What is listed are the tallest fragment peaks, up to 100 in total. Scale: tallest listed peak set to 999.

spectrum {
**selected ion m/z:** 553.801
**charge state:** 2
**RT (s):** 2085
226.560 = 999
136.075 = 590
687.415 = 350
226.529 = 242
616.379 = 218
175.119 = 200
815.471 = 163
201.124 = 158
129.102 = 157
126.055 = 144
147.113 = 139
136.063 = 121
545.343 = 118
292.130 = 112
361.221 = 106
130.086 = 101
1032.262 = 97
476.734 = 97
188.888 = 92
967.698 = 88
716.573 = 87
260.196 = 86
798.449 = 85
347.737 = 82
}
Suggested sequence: GAYQAAALSVR
Confidence in the match: confident, 99%
Cleavages seen: 6 of 10
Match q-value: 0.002
Measured neutral mass: 1105.587 Da
Peptide ends: one end was not made by the enzyme
Marked peaks: [(136.075, "imm Y"), (687.415, "y7"), (616.379, "y6"), (175.119, "y1"), (815.471, "y8"), (201.124, "int. LS"), (545.343, "y5"), (292.130, "b3"), (361.221, "y3"), (798.449, "y8-NH3")]

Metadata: Organism(s): Fomitopsis pinicola. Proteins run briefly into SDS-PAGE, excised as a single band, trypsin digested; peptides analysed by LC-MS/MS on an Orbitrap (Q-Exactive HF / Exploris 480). Protein cleavage by trypsin. MS/MS acquired on Orbitrap Exploris 480.